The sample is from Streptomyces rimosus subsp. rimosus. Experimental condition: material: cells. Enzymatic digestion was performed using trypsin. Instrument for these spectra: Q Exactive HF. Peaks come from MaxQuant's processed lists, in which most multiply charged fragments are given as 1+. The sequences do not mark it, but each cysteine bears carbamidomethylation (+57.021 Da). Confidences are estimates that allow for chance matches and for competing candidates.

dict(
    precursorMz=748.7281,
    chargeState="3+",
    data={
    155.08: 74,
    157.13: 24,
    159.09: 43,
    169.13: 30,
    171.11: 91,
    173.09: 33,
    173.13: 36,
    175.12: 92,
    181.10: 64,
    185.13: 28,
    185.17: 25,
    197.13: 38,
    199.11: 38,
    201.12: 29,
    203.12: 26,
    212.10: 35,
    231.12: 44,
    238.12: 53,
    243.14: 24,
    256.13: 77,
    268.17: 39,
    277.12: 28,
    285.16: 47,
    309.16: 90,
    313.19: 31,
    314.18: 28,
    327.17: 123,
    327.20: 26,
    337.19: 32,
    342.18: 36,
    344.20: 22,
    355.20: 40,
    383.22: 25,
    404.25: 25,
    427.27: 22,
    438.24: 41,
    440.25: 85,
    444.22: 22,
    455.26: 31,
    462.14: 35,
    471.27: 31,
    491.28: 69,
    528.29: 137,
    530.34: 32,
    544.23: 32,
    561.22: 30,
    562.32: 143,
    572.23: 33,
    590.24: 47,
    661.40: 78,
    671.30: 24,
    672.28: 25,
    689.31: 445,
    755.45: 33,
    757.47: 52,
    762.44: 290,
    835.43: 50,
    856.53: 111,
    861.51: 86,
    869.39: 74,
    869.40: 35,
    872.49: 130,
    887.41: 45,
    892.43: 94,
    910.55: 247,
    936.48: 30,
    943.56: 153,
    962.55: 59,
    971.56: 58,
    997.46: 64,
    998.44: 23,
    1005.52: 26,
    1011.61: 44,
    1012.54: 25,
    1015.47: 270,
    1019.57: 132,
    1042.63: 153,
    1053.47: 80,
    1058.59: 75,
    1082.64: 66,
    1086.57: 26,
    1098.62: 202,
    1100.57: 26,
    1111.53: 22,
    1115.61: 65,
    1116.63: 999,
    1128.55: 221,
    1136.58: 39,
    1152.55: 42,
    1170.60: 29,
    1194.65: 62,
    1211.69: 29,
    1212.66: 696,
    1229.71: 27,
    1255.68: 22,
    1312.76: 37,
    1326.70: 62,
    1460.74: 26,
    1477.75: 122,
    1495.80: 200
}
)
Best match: KCWDVPTQLPGTVTVASTGVK
Estimated confidence: confident
Modifications: only the fixed ones; Chemical formula: C99H162N26O31S; Calculated mass: 2243.1620 Da; Share of listed intensity explained: 52%; Cleavages seen: 12 of 20; From protein: Thermophilic serine proteinase (SRIMR7_31970, A0ABY3Z8Z8); Location: 367-387; Taxon: Streptomyces rimosus; Observed mass: 2243.162 Da; Residues the ladder does not order: K1-D4, P6-T7, T14-V15, T18-K21
Marked peaks:
mz,ion
155.08,internal-PG
159.09,immonium W
169.13,internal-VP-CO
171.11,internal-VA
173.13,internal-TV-CO
181.10,internal-PT-H2O
197.13,internal-VP
199.11,internal-PT
201.12,internal-TV
238.12,internal-PGT-H2O
256.13,internal-PGT
268.17,internal-LPG
309.16,internal-PTQ-H2O
327.17,internal-PTQ
355.20,internal-PGTV
404.25,y4
440.25,internal-PTQL
462.14,internal-CWD
491.28,y5
561.22,internal-CWDV
562.32,y6
572.23,b4-H2O
590.24,b4
671.30,b5-H2O
672.28,b5-NH3
689.31,b5
762.44,y8
861.51,y9
869.40,b7-H2O
887.41,b7
962.55,y10
997.46,b8-H2O
998.44,b8-NH3
1015.47,b8
1019.57,y11
1098.62,y12-H2O
1111.53,b9-NH3
1116.63,y12
1128.55,b9
1229.71,y13